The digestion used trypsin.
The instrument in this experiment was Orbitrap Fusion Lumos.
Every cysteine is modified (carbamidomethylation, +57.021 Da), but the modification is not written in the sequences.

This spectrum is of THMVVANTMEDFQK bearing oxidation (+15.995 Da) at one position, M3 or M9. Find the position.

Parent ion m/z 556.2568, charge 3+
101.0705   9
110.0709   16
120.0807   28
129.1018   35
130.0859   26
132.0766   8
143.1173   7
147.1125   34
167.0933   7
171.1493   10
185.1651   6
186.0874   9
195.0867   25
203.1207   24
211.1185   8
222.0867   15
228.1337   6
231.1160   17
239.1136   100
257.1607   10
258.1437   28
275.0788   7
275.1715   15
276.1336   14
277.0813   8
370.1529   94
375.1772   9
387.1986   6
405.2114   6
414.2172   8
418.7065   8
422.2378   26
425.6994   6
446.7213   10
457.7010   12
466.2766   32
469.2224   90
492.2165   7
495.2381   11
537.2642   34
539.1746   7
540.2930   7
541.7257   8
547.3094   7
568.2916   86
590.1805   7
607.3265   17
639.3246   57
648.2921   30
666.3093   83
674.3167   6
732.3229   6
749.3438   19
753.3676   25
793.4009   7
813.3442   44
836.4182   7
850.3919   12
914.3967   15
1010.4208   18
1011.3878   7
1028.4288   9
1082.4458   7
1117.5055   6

The site that agrees with b3 at 370.1529, b4 at 469.2224 and b5 at 568.2916 is M9 and not M3. The peptide is THMVVANTM[+15.9949]EDFQK, with the modification on M9.

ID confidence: 0.99
Interpreted peaks: 239.11 (b2) | 370.15 (b3) | 469.22 (b4) | 568.29 (b5) | 666.31 (y5) | 639.32 (b6) | 813.34 (y6) | 129.10 (y1-H2O) | 147.11 (y1) | 537.26 (y4) | 648.29 (y5-H2O) | 120.08 (imm(F)) | 258.14 (y2-NH3) | 422.24 (y3) | 130.09 (y1-NH3) | 753.37 (b7) | 203.12 (int(MV-CO)) | 749.34 (y6-CH4SO) | 1010.42 (y8-H2O) | 231.12 (int(MV)) | 110.07 (imm(H)) | 275.17 (y2) | 914.40 (y7) | 276.13 (int(FQ)) | 850.39 (y7-CH4SO) | 457.70 (y7(2+)) | 257.16 (y2-H2O) | 1028.43 (y8) | 101.07 (imm(Q)) | 186.09 (int(AN)) | 418.71 (b8-H2O(2+)) | 541.73 (y9-NH3(2+)) | 211.12 (a2) | 492.22 (b9-H2O(2+)) | 1082.45 (y9-NH3) | 540.29 (a5) | 836.42 (b8-H2O) | 425.70 (y7-CH4SO(2+)) | 405.21 (y3-NH3)